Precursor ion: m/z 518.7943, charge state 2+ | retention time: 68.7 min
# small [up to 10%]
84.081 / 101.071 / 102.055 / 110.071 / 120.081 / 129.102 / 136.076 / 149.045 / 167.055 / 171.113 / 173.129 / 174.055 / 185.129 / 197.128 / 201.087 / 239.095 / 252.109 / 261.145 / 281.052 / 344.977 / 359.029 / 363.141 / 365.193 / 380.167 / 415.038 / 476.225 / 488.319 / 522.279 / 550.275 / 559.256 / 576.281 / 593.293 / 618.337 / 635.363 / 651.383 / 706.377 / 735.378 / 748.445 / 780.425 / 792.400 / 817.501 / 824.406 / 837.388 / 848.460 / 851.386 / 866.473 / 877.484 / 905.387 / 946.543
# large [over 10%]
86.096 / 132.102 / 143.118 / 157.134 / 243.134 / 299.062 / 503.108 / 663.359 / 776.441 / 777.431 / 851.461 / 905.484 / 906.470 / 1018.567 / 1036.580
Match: GLQNHIIEI
Confidence: 0.99
Modified residues: none
Formula: C46H77N13O14
Theoretical neutral mass: 1035.5713 Da
Precursor mass error: +2.7 ppm
Matched intensity: 56%
Taxon: Homo sapiens
Precursor neutral mass: 1035.574 Da
Order not shown by the fragments: G1-L2, Q3-H5
Annotation: imm. L/I (86.096); imm. Q (101.071); imm. E (102.055); imm. H (110.071); y1+ (132.102); a2+ (143.118); b2+ (171.113); y2-H2O+ (243.134); y2+ (261.145); NHI internal (365.193); QNH internal (380.167); a5+ (522.279); b5+ (550.275); a6+ (635.363); b6+ (663.359); a7+ (748.445); b7+ (776.441); y7-H2O+ (848.460); y7+ (866.473); a8+ (877.484); b8+ (905.484); prec+ (1036.580)

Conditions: Sample organism: Homo sapiens. The peptides were measured without protease digestion. MS/MS acquired on Orbitrap Fusion.